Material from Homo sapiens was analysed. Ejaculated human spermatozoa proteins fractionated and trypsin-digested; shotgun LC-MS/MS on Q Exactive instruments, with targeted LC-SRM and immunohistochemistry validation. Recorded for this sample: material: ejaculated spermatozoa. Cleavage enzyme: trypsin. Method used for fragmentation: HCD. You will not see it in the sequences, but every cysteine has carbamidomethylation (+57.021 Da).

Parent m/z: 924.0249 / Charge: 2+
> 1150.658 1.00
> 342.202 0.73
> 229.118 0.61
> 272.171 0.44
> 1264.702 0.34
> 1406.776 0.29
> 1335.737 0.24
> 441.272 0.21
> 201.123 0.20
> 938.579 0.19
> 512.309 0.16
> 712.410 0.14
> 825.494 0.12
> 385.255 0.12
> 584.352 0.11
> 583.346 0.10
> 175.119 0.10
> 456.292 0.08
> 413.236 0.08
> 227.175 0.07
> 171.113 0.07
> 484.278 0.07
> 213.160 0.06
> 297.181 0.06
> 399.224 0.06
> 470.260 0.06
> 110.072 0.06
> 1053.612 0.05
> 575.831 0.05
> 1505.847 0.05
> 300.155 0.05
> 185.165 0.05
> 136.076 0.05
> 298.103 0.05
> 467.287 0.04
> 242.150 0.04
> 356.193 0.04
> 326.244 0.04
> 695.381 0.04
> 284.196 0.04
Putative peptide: DLLVAANPDLLQQALPR
P(correct): 0.99
Modified residues: none
Formula: C82H139N23O25
Calculated mass: 1846.0312 Da
Precursor error: +2.2 ppm
Source protein: Actin-like protein 10 (ACTL10, Q5JWF8)
Measured neutral mass: 1846.035 Da
Order taken from the database: D1-L2
Peak labels:
* 1150.658 = y10
* 342.202 = b3
* 229.118 = b2
* 272.171 = y2
* 1264.702 = y11
* 1406.776 = y13
* 1335.737 = y12
* 441.272 = b4
* 201.123 = a2
* 938.579 = y8
* 512.309 = b5
* 712.410 = y6
* 825.494 = y7
* 385.255 = y3
* 584.352 = y5
* 583.346 = b6
* 175.119 = y1
* 456.292 = y4
* 227.175 = internal LL
* 171.113 = internal VA
* 213.160 = internal LV
* 470.260 = internal DLLQ
* 1053.612 = y9
* 575.831 = y10++
* 1505.847 = y14
* 185.165 = internal LV-CO
* 242.150 = internal LQ
* 356.193 = internal VAAN
* 326.244 = internal LLV
* 695.381 = y6-NH3
* 284.196 = internal LVA